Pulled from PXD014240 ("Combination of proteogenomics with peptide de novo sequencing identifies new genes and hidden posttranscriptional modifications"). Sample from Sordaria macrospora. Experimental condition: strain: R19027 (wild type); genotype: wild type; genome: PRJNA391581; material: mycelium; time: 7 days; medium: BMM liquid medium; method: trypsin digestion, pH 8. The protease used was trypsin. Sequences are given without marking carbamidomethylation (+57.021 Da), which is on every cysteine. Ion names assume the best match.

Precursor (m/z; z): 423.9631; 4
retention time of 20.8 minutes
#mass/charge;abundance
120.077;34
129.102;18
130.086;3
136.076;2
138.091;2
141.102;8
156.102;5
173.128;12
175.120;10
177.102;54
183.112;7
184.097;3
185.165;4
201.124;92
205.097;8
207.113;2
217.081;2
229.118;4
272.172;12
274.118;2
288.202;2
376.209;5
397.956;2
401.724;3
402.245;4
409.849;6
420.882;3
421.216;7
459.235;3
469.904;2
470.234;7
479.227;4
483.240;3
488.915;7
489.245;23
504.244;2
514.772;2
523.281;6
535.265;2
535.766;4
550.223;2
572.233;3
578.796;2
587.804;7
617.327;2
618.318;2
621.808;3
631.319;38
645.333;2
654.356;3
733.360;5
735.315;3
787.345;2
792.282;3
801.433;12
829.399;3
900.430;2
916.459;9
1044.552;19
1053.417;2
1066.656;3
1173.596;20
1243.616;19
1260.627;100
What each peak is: 175.120 = y1 | 177.102 = internal GF-CO | 201.124 = a2 | 205.097 = internal GF | 217.081 = internal SE | 229.118 = b2 | 288.202 = y2 | 402.245 = y3 | 420.882 = y10 3+ | 469.904 = y11 3+ | 488.915 = y12 3+ | 621.808 = y10-H2O 2+ | 645.333 = y5 | 801.433 = y6 | 916.459 = y7 | 1044.552 = y8 | 1173.596 = y9 | 1260.627 = y10
Proposed sequence: DLGFSEKDRNENIR [secure]
Modifications: none
Formula: C70H113N23O26
Error: +0.3 ppm
Intensity explained: 55%
Protein match: Adenylyl-sulfate kinase (SMACR_08456, A0A8S8ZC33)
Measured neutral mass: 1691.823 Da